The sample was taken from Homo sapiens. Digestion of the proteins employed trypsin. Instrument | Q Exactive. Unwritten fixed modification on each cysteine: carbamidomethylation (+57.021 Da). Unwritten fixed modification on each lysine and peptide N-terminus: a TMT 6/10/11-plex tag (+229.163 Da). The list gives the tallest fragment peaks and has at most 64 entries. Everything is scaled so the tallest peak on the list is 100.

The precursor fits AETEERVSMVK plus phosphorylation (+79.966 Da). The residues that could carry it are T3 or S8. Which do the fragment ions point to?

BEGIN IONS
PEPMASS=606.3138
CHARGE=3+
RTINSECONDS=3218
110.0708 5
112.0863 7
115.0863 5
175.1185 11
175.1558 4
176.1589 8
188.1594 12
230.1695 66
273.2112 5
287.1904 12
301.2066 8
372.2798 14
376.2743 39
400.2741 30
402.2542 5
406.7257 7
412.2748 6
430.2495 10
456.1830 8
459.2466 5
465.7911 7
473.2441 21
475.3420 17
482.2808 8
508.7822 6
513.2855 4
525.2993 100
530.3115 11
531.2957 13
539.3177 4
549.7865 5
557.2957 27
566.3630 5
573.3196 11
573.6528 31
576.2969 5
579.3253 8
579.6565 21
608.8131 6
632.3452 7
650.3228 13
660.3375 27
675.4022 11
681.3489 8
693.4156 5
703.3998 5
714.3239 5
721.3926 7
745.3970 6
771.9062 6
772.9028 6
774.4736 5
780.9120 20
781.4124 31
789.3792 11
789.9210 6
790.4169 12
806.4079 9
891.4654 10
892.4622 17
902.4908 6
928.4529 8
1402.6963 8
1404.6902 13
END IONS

Ion(s) b_6^2 at 473.2441, b_3 at 531.2957 and b_4 at 660.3375: match for S8, no match for T3. Site assignment: S8 (AETEERVS[Phospho]MVK).

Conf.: 99%
Labelled peaks: 112.0863 = imm R-NH3; 230.1695 = cleaved tag; 273.2112 = a_1; 301.2066 = b_1; 376.2743 = y_1; 402.2542 = a_2; 430.2495 = b_2; 465.7911 = y_6-H3PO4^2; 473.2441 = b_6^2; 475.3420 = y_2; 513.2855 = b_3-H2O; 530.3115 = y_7-H3PO4^2; 531.2957 = b_3; 573.6528 = precursor-H3PO4^3; 632.3452 = a_4; 660.3375 = b_4; 675.4022 = y_4-H3PO4; 774.4736 = y_5-H3PO4; 789.3792 = b_5; 928.4529 = b_6-NH3